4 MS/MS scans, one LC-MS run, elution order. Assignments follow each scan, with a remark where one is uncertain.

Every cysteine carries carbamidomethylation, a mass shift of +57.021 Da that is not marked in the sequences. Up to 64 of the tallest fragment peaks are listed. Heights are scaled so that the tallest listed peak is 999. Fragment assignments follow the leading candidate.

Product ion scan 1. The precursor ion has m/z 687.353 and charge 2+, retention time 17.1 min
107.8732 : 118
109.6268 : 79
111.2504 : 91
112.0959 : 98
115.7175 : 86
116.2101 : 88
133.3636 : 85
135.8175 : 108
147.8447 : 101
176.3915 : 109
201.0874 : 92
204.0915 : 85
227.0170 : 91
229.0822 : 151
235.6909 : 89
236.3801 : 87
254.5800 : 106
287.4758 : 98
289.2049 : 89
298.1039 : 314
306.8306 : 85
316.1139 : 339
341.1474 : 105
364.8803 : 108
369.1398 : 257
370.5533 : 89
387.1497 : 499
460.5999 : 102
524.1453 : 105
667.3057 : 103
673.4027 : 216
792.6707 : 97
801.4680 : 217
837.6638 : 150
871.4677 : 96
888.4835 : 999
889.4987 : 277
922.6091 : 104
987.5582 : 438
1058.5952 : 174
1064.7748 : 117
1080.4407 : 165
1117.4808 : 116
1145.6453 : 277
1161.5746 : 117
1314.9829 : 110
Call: [Acetyl]-VSSAVSQNSRISP 60%

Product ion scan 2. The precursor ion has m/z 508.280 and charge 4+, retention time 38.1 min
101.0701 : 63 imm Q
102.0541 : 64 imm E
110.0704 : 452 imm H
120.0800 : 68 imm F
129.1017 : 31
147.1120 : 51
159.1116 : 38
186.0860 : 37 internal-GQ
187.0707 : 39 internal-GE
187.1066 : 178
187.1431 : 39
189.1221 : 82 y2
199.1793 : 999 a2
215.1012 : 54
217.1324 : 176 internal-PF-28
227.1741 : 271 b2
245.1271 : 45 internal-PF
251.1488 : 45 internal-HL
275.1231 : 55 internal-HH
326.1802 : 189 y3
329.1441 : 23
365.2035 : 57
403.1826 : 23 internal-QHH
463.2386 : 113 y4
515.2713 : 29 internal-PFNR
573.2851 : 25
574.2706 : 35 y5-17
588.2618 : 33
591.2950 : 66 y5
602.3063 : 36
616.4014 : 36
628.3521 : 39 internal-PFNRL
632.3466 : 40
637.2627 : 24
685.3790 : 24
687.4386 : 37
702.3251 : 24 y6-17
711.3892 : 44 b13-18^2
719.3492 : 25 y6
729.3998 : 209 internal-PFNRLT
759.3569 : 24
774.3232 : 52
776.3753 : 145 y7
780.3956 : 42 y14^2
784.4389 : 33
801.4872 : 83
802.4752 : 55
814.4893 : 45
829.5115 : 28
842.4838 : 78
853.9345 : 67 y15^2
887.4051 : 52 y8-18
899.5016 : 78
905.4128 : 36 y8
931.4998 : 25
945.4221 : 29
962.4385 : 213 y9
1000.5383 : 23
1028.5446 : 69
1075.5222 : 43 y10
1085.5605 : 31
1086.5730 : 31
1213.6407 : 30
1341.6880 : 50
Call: IIPFNRLTIGEGQQHHLG 99%
Backbone bonds with an ion: 12 of 17

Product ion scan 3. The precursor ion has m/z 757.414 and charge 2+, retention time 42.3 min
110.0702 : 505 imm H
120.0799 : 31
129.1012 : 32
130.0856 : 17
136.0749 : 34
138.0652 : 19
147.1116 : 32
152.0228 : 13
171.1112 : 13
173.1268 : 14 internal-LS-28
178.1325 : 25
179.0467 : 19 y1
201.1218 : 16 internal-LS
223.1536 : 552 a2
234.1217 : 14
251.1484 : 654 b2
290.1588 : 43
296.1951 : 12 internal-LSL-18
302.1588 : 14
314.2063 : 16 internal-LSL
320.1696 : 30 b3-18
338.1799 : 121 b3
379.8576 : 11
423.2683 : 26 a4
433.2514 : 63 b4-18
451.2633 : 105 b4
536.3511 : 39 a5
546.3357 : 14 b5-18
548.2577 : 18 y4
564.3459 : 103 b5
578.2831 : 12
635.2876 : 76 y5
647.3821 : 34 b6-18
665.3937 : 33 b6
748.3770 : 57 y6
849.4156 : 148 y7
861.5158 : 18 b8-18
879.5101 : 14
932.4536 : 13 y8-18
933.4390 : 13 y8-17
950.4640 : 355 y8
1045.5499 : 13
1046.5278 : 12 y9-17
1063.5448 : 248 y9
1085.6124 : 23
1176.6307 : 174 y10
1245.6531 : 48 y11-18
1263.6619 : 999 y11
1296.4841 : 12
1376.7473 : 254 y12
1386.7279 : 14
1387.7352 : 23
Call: HLSLLTTLSNRVC 99%
Backbone bonds with an ion: 10 of 12

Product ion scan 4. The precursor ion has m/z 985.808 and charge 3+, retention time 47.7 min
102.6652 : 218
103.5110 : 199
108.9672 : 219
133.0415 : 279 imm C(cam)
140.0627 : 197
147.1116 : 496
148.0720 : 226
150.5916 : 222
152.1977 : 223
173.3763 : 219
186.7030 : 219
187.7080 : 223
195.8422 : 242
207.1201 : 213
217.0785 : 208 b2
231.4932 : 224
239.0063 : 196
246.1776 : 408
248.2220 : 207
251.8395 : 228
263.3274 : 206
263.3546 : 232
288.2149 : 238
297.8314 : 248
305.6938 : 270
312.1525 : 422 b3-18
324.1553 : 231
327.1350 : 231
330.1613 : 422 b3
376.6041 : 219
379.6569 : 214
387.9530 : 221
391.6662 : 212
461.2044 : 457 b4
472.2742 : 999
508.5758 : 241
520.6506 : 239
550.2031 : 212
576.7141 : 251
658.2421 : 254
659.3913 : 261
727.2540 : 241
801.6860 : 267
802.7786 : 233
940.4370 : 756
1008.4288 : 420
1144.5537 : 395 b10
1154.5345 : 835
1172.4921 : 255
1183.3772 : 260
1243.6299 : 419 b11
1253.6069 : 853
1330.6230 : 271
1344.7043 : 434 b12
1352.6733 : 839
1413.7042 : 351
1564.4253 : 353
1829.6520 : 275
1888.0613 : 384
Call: DTLMISRTPEVTCVVVDVSHEDPEVQ 60%

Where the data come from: The sample comes from Homo sapiens. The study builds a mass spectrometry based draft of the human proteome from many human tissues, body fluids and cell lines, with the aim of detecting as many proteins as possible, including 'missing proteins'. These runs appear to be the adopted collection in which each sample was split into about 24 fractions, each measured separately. Tandem mass spectra were obtained by HCD.